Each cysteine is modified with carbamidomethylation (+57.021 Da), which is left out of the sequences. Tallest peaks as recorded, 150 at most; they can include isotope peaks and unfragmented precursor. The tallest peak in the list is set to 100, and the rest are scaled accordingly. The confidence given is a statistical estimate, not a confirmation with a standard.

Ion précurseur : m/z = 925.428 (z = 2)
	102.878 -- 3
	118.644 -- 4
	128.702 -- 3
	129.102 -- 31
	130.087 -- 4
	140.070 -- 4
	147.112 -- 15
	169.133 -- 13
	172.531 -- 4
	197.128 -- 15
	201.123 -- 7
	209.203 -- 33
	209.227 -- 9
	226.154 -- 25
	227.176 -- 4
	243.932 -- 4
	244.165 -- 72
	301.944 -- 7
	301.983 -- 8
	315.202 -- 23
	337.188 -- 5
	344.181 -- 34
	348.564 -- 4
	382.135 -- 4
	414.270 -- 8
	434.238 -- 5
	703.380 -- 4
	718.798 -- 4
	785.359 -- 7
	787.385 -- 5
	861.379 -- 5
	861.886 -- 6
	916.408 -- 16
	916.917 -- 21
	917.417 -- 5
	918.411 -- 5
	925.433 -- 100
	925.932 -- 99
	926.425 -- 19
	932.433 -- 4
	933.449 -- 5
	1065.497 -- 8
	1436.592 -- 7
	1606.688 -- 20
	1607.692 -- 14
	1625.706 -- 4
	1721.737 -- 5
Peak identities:
mz,ion
129.102,y(1)-H2O
130.087,y(1)-NH3
147.112,y(1)
226.154,b(2)
244.165,y(2)
315.202,y(3)
337.188,b(3)-H2O
414.270,y(4)
718.798,b(12)²⁺
785.359,b(7)
787.385,y(7)
861.379,y(15)²⁺
861.886,y(15)²⁺ 13C
916.917,precursor-NH3²⁺
917.417,precursor-NH3²⁺ 13C
925.433,precursor²⁺
925.932,precursor²⁺ 13C
932.433,b(8)
1065.497,y(9)
1436.592,b(12)
1606.688,b(14)
1607.692,b(14) 13C
1721.737,y(15)
Sequence: KPESEDVFMEEDVAPK, probability 99%
PTMs: none
Order taken from the database: E3-V7, E10-D12

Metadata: Sample: Arabidopsis thaliana. Recorded for this sample: strain: Columbia-0; genotype: wild type. For digestion, trypsin was used. Which instrument and fragmentation? Q Exactive HF and HCD.